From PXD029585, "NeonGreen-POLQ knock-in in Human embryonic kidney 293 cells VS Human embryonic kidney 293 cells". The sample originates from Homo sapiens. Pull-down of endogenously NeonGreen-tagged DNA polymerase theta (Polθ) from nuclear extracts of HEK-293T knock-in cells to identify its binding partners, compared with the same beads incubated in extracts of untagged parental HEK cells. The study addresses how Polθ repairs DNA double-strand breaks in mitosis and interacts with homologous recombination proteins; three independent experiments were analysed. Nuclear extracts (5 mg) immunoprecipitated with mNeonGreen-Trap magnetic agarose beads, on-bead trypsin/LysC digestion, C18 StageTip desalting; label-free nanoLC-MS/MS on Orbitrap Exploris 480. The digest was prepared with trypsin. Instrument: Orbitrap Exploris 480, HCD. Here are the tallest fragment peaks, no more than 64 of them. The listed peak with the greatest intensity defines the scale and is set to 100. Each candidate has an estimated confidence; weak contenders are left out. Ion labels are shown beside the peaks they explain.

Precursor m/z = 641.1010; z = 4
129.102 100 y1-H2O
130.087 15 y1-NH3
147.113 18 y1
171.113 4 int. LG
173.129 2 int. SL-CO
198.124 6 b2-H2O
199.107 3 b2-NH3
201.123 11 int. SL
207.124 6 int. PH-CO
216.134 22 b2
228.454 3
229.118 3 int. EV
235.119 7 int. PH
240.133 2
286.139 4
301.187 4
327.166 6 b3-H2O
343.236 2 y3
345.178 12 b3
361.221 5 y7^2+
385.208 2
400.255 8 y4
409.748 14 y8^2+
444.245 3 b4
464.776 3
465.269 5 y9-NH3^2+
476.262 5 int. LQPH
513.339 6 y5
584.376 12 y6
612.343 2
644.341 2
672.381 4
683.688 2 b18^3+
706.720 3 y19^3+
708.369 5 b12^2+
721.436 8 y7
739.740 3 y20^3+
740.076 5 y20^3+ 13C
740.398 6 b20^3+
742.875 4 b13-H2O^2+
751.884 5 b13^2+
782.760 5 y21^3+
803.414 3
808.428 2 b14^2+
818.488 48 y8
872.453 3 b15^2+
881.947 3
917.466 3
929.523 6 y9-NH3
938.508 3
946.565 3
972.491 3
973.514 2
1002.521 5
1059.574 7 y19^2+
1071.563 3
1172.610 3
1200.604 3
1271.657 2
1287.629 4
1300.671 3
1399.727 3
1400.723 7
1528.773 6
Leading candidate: SKEVINRPFTNESLQPHALGPVK 99%
Mods: none
Formula: C114H185N33O34
Monoisotopic mass: 2560.3762 Da
Precursor error: -0.5 ppm
Bond coverage: 13 of 22
Protein: Kinesin-like protein KIF22 (KIF22, Q14807)
Location: 365-387
Observed mass: 2560.375 Da